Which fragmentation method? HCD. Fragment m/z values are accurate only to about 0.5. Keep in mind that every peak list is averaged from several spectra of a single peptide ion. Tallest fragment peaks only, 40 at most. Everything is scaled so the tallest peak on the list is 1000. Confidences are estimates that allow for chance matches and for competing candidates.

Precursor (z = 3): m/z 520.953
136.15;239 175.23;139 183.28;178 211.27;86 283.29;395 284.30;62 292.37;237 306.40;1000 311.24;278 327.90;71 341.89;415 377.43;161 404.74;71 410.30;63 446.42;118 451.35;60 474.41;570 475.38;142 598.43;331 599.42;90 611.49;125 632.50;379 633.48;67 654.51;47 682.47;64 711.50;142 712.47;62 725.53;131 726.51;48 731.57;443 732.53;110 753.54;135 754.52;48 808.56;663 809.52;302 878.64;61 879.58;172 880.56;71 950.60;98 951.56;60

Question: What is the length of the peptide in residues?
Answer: 13 residues in total.

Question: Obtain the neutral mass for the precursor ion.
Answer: From (m/z − 1.00728) × 3 we get 1559.837 Da.

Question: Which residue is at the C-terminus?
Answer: Residue: arginine (R).

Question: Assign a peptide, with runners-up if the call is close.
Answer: RVFAHAAPIFFER
Assignment confidence: confident, 99%

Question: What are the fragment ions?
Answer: {"306.40": "b5(2+)", "808.56": "y6", "474.41": "b4", "341.89": "b6(2+)", "598.43": "y4", "809.52": "y6 isotope", "879.58": "y7", "377.43": "b7(2+)", "475.38": "b4 isotope", "711.50": "y5", "175.23": "y1", "753.54": "b7", "725.53": "a7", "611.49": "b5", "446.42": "a4", "950.60": "y8", "599.42": "y4 isotope", "880.56": "y7 isotope", "404.74": "y6(2+)", "682.47": "b6", "712.47": "y5 isotope", "451.35": "y3", "951.56": "y8 isotope", "754.52": "b7 isotope"}